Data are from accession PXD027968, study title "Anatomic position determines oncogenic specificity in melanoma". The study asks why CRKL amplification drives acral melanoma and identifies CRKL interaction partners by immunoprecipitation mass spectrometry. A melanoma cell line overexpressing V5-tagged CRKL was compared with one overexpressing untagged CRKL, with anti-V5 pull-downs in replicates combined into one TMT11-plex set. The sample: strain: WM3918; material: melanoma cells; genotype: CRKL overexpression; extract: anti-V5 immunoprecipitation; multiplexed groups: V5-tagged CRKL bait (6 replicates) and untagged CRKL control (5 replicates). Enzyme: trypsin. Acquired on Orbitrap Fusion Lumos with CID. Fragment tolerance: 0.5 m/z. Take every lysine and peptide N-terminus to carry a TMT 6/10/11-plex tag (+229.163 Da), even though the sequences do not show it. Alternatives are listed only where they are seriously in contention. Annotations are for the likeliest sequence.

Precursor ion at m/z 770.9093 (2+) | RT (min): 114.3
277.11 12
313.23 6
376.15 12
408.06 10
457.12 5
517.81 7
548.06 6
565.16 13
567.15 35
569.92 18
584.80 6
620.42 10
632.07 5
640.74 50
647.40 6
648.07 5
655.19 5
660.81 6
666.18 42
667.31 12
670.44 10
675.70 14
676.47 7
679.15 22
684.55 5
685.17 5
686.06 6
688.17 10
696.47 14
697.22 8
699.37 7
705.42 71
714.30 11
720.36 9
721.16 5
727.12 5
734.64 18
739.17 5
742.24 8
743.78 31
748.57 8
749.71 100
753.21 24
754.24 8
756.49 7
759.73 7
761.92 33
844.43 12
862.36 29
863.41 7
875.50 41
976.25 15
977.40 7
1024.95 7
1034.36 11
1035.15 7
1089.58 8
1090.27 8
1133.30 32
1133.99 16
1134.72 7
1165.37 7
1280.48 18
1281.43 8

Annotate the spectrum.
408.06 y3 +FEL; 679.15 y6 +GDV; 875.50 y8 +PV; 976.25 y9 +T; 565.16 b3 +TSF; 666.18 b4 +T; 862.36 b6 +PV; 1034.36 b8 +GD; 1133.30 b9 +V; 1280.48 b10 +F; 648.07 b4-H2O; 761.92 p-H2O++; 667.31 b4 M+1; 863.41 b6 M+1; 977.40 y9 M+1; 1281.43 b10 M+1

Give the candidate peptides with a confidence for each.
TSFTPVGDVFEL
Chance of being right: 99%

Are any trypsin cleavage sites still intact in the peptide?
No.

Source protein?
Dolichyl-diphosphooligosaccharide--protein glycosyltransferase subunit 2 (RPN2, P04844), residues 323 to 334.

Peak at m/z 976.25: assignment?
The peak at m/z 976.25 is assigned to y9, which represents the last 9 residues (TPVGDVFEL), charge 1+.

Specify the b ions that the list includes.
b3, b4, b6, b8, b9 and b10.